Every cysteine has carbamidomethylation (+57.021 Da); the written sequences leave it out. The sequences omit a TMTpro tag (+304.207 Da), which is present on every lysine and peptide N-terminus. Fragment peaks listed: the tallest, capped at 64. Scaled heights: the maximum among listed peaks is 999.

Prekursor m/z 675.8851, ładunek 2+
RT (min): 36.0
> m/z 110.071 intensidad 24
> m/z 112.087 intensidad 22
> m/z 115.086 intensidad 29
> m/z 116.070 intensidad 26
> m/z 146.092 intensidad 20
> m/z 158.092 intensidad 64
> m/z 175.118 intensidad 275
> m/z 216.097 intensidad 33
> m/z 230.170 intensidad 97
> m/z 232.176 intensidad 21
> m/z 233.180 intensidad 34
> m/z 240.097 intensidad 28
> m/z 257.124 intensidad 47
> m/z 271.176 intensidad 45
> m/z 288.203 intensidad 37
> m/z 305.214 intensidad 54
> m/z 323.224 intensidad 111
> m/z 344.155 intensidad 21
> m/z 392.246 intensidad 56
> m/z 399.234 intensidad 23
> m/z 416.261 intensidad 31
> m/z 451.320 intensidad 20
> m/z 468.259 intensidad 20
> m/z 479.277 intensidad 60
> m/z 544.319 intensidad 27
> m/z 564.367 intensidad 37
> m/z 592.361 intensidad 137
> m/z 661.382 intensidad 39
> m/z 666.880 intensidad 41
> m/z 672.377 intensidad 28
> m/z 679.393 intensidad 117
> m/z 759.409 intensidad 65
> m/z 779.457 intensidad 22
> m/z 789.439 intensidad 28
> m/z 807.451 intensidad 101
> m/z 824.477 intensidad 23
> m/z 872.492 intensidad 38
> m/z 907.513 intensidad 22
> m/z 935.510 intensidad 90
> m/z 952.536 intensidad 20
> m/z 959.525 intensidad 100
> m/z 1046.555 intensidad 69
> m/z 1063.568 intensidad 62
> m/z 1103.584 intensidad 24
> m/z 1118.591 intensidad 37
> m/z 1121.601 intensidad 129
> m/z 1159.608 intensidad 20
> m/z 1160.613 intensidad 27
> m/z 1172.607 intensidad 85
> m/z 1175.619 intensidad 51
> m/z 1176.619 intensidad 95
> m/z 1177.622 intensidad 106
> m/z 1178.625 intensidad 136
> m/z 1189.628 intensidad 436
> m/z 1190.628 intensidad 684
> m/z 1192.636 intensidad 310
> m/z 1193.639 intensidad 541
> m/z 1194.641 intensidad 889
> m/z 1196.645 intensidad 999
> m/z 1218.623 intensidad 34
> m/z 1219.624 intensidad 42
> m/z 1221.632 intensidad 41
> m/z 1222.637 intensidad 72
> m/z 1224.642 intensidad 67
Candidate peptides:
1. SSLSQQQLR (secure)
Monoisotopic mass: 1349.7588 Da | Error: -2.3 ppm | Matched intensity: 23% | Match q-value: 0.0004 | Species: Homo sapiens | Residues whose order the peaks leave open: none
Marked peaks:
- 112.087: immonium R-NH3
- 158.092: y1-NH3
- 175.118: y1
- 271.176: y2-NH3
- 288.203: y2
- 305.214: cleaved tag
- 344.155: int SQQ
- 392.246: b1
- 399.234: y3-NH3
- 416.261: y3
- 479.277: b2
- 544.319: y4
- 564.367: a3
- 592.361: b3
- 661.382: b4-H2O
- 666.880: p-H2O++
- 672.377: y5
- 679.393: b4
- 759.409: y6
- 779.457: a5
- 789.439: b5-H2O
- 807.451: b5
- 872.492: y7
- 907.513: a6
- 935.510: b6
- 959.525: y8
- 1063.568: b7

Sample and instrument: The sample was taken from Homo sapiens. Protease for the digest: trypsin. Peptides were fragmented with HCD and the spectra were recorded on Orbitrap Exploris 480.